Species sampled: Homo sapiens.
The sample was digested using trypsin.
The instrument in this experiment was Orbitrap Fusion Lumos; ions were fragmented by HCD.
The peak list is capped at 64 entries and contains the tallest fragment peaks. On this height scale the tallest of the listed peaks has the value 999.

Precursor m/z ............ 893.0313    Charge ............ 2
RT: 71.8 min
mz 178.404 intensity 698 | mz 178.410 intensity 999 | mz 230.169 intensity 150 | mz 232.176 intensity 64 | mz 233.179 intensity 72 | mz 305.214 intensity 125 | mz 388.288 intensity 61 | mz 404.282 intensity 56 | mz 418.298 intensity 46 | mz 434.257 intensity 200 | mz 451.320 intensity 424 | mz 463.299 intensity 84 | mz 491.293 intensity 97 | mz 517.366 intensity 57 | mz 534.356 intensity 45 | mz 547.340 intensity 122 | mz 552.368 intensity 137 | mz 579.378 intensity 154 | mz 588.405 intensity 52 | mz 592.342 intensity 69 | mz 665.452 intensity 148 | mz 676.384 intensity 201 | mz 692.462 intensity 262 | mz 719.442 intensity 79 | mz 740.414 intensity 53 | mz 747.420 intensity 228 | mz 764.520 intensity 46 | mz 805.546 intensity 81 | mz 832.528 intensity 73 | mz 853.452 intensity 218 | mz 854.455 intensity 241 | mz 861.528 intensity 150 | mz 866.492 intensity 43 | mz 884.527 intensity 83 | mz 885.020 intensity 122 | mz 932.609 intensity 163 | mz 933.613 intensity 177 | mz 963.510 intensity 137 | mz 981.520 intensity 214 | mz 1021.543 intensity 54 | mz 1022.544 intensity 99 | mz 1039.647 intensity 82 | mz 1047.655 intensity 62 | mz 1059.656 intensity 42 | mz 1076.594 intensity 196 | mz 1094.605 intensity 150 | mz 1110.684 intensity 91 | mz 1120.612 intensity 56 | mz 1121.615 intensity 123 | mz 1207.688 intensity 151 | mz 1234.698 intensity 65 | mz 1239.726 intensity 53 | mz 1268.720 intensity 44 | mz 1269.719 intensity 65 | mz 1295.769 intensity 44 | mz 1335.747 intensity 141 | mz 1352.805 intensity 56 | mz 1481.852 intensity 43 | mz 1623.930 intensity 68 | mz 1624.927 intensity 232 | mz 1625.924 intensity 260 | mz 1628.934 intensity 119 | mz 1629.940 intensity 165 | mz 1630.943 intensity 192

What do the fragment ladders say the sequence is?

Precursor neutral mass is 1784.048 Da (m/z 893.0313, charge state 2+).

The y ladder begins at 19.018 (water plus a proton) and is read from the C-terminus:
y1 451.320: +432.302 = K(+304.21)
y2 552.368: +101.048 = T
y3 665.452: +113.084 = L/I
y4 764.520: +99.068 = V
y6 932.609: +168.089 = perhaps A + P (order unknown)
MH+ exceeds the last y ion by 852.45, corresponding to a stretch of undetermined residues

b series, N-terminal end first, starting from the mass of a proton (1.007):
b1 491.293: +490.286 = W with the terminal +304.21
b2 592.342: +101.049 = T
b4 853.452: +261.110 = perhaps F + N (order unknown)
b6 1021.543: +168.091 = perhaps A + P (order unknown)
b7 1120.612: +99.069 = V
Step from the last b ion to MH+ less water: 646.43 = a stretch of undetermined residues

Reading, N- to C-terminus: [TMTpro]-WT<gap 261.110><gap 168.091>VLTK[TMTpro] (unresolved stretches are given as masses). Mass does not tell L from I, so L stands for either.

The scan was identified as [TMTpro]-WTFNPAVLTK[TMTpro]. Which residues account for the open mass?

261.110: FN, 261.111 by calculation
168.091: PA, 168.090 by calculation
The peptide's calculated mass is 1784.048 Da.

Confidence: confident, 99%
Peak annotations: 305.21 (intact tag); 451.32 (y1); 463.30 (a1); 491.29 (b1); 534.36 (y2-H2O); 552.37 (y2); 592.34 (b2); 665.45 (y3); 764.52 (y4); 853.45 (b4); 932.61 (y6); 933.61 (y6 isotope); 1021.54 (b6); 1120.61 (b7)